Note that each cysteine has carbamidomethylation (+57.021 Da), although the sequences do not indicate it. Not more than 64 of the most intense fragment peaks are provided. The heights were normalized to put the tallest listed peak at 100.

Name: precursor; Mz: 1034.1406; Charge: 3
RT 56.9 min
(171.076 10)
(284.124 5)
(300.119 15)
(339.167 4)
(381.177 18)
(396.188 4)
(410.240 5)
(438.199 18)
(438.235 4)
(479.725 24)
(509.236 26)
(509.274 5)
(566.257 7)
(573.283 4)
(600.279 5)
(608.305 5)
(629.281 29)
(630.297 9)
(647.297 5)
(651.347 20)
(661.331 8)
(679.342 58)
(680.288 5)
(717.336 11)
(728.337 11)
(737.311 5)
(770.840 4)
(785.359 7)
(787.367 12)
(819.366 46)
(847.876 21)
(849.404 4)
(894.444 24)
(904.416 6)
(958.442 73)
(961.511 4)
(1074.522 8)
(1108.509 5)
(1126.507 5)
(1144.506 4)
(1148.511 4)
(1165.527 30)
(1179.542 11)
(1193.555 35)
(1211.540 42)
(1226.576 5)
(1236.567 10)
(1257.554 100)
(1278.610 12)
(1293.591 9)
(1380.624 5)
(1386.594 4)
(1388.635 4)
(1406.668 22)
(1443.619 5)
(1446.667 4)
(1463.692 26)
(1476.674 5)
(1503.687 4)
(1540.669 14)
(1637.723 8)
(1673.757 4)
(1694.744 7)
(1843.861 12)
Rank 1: GLP(+15.99)GPP(+15.99)GAP(+15.99)GPQGFQGPPGEP(+15.99)GEP(+15.99)GASGPM(+15.99)GPR
Match confidence: low, 45%
Other contenders: GLP(+15.99)GPP(+15.99)GAP(+15.99)GPQGFQGPPGEP(+15.99)GEP(+15.99)GASGP(+15.99)MGPR, very low, 15%; GLP(+15.99)GPP(+15.99)GAP(+15.99)GPQGFQGPPGEP(+15.99)GEP(+15.99)GASGPMGP(+15.99)R, very low, 15%
Neutral mass: 3099.400 Da
Peak annotations for the leading candidate: y(5) 573.28, y(6) 630.30, y(7) 717.34, y(10) 958.44, y(10)++ 479.73, y(12) 1144.51, y(13) 1257.55, y(13)++ 629.28, y(14) 1386.59, y(15) 1443.62, y(16) 1540.67, y(16)++ 770.84, y(17) 1637.72, y(17)++ 819.37, y(18) 1694.74, y(18)++ 847.88, y(23)++ 1126.51, y(25)++ 1211.54, y(29)++ 1380.62, b(5) 438.24, b(7) 608.31, b(8) 679.34, b(10) 849.40, b(12) 1074.52, b(14) 1278.61, b(15) 1406.67, b(16) 1463.69, b(20) 1843.86, y(10)-CH4SO 894.44, y(13)-CH4SO 1193.56, y(16)-CH4SO 1476.67, y(17)-CH4SO++ 787.37, y(25)-CH4SO++ 1179.54, b(8)-H2O 661.33, b(16)-NH3 1446.67, a(5) 410.24, a(8) 651.35, internal P(+15.99)G 171.08, internal PGE 284.12, internal GEP(+15.99) 300.12, internal PP(+15.99)GA 339.17, internal P(+15.99)GPP(+15.99) 381.18, internal P(+15.99)GPQ 396.19, internal P(+15.99)GPP(+15.99)G 438.20, internal P(+15.99)GPP(+15.99)GA 509.24, internal P(+15.99)GPQGF 600.28

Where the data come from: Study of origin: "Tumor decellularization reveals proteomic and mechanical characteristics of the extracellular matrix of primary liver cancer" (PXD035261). In terms of species, the sample is from Homo sapiens. Protease: trypsin. The instrument in this experiment was Orbitrap Fusion Lumos; ions were fragmented by HCD.